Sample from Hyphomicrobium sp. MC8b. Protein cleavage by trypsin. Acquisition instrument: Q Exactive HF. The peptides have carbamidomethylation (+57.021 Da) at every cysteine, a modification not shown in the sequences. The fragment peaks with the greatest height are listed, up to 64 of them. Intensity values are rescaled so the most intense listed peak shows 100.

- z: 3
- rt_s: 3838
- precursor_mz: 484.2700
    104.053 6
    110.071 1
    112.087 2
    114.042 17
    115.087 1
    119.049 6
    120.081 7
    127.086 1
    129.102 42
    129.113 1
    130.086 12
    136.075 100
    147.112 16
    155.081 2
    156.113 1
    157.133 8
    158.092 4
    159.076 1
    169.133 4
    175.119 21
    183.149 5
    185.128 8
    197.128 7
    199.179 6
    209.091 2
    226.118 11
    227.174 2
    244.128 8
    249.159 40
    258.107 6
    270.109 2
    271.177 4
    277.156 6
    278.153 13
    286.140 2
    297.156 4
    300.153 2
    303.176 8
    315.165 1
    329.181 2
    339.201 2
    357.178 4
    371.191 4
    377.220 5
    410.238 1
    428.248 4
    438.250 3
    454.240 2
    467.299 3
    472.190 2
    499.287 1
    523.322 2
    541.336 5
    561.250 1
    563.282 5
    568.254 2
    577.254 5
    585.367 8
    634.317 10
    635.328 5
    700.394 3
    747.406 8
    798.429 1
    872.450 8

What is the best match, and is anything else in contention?
YILADKLAADVMK 0.99

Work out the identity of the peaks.
104.05 imm(M), 129.10 y1-H2O, 130.09 y1-NH3, 136.08 imm(Y), 147.11 y1, 157.13 internal LA-CO, 185.13 internal LA, 199.18 internal IL-CO, 227.17 internal IL, 244.13 internal DK, 249.16 a2, 258.11 internal AAD, 277.16 b2, 278.15 y2, 286.14 internal ADV, 300.15 internal LAD, 315.17 internal ADK, 357.18 internal AADV, 371.19 internal LAAD, 377.22 y3, 428.25 internal LADK, 438.25 y8^2, 563.28 y5, 634.32 y6, 747.41 y7

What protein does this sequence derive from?
Isoleucine--tRNA ligase (ileS, A0A1I7NLR8, Hyphomicrobium facile), residues 321 to 333 (not unique: other genes encoding it, 1).

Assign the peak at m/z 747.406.
Assignment for m/z 747.406: y7, i.e. the last 7 residues (LAADVMK), charge 1+.

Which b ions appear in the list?
b2.